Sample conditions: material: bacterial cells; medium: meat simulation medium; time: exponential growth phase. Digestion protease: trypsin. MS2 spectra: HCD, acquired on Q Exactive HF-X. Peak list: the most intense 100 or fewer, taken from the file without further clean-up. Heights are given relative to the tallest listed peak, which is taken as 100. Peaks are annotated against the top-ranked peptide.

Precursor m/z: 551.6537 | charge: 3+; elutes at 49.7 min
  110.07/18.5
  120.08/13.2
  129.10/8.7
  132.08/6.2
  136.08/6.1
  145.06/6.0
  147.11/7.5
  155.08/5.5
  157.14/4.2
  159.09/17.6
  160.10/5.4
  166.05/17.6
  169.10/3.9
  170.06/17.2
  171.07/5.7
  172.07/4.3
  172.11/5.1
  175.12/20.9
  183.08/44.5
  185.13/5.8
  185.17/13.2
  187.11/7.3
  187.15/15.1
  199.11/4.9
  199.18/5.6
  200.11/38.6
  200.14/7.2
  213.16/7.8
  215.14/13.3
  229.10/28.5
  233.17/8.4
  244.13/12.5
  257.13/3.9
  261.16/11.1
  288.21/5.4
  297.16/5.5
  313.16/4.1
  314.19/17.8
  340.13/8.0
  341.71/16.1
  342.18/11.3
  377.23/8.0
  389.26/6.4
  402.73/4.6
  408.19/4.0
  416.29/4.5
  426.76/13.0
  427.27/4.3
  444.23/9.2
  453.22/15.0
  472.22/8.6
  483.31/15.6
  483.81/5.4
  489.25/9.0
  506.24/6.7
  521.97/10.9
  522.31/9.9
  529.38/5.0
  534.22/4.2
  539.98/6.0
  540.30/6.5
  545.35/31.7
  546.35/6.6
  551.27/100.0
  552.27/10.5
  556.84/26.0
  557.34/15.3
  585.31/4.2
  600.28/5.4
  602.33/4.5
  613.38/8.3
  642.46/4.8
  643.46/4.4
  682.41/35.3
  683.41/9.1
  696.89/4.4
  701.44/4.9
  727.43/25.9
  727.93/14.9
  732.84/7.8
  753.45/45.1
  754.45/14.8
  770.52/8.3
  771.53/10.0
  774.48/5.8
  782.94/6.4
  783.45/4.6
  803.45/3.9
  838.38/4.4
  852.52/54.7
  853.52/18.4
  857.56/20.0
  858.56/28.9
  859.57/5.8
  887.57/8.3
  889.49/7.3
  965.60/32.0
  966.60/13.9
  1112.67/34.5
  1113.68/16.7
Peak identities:
- 852.52: y8+
- 753.45: y7+
- 183.08: b2-NH3+
- 200.11: b2+
- 682.41: y6+
- 1112.67: y10+
- 965.60: y9+
- 545.35: y5+
- 229.10: int(GGN)
- 556.84: y10++
- 727.43: y14++
- 175.12: y1+
- 110.07: imm(H)
- 853.52: y8+ iso1
- 1113.68: y10+ iso1
- 341.71: y6++
- 483.31: y9++
- 557.34: y10++ iso1
- 187.15: int(TI-CO)
- 727.93: y14++ iso1
- 754.45: y7+ iso1
- 966.60: y9+ iso1
- 215.14: int(TI)
- 120.08: imm(F)
- 185.17: int(IV-CO)
- 426.76: y8++
- 261.16: int(IF)
- 683.41: y6+ iso1
- 233.17: int(IF-CO)
- 613.38: y11++
- 377.23: y7++
- 213.16: int(IV)
- 546.35: y5+ iso1
- 389.26: y3+
- 782.94: y15-NH3++
- 288.21: y2+
- 483.81: y9++ iso1
- 172.11: a2+
- 783.45: y15-NH3++ iso1
- 172.07: int(GN)
- 427.27: y8++ iso1
- 257.13: b3+
Suggested sequence: AQGGNIFIVAHGVTIR (99%)
Mods: none; Chemical formula: C74H121N23O20; Theoretical neutral mass: 1651.9158 Da; Explained intensity: 57%; Backbone bonds with an ion: 12 of 15
Likely co-fragmented peptide: SGVSGAIIAVVK [z=2] - b2+ 145.06, y1+ 147.11, b3+ 244.13, y4+ 416.29, y5+ 529.38, y6+ 642.46, y8+ 770.52, y9+ 857.56